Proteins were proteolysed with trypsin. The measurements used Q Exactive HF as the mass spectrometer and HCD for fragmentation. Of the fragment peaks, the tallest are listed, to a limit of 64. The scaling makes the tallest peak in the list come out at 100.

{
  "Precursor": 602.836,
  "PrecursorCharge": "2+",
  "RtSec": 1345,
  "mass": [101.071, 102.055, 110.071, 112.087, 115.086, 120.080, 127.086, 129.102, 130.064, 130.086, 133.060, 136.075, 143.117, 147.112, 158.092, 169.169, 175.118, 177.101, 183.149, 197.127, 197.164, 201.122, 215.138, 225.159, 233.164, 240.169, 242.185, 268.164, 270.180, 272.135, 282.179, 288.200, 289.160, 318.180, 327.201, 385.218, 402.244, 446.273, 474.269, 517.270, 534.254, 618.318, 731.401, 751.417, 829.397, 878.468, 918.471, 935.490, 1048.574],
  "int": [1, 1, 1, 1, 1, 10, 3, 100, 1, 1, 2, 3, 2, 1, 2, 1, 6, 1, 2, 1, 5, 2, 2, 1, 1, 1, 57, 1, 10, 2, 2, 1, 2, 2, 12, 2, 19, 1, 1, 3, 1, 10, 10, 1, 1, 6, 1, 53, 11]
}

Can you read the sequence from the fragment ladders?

A neutral mass of 1203.657 Da follows from the precursor at m/z 602.836 with charge 2+.

For the y series, read from the C-terminus and start from water plus a proton (19.018):
y1 175.118: +156.100 = R
y? 289.160: +114.042 = perhaps N, or G + G
y? 402.244: +113.084 = L/I
y? 517.270: +115.026 = D
y? 618.318: +101.048 = T
y? 731.401: +113.083 = L/I
y? 878.468: +147.067 = F
y? 935.490: +57.022 = G
y? 1048.574: +113.084 = L/I
Step from the last y ion to MH+: 156.09 = V with the terminal +57.02

b fragments, read from the N-terminus, starting with one proton (1.007):
b2 270.180: +269.173 = a mass that would fit L/I + R
b3 327.201: +57.021 = G
b4 474.269: +147.068 = F

Partial sequence: (cam)-VLGFLTDL<114.042>R. Read L as L or I.

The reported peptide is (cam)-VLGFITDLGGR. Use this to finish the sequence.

The gap of 114.042 is GG, calculated 114.043.
The peptide's calculated mass is 1203.661 Da.

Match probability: 0.90
Peaks accounted for: y1 at 175.118, y3 at 289.160, y4 at 402.244, y5 at 517.270, y6 at 618.318, y7 at 731.401, y8 at 878.468, y9 at 935.490, y10 at 1048.574, b2 at 270.180, b3 at 327.201, b4 at 474.269, y1-NH3 at 158.092, y3-NH3 at 272.135, y4-NH3 at 385.218, y9-NH3 at 918.471, a1 at 129.102, a2 at 242.185, a4 at 446.273, internal-IT-H2O at 197.127, internal-IT at 215.138, internal-LGF at 318.180, immonium R-NH3 at 112.087, immonium F at 120.080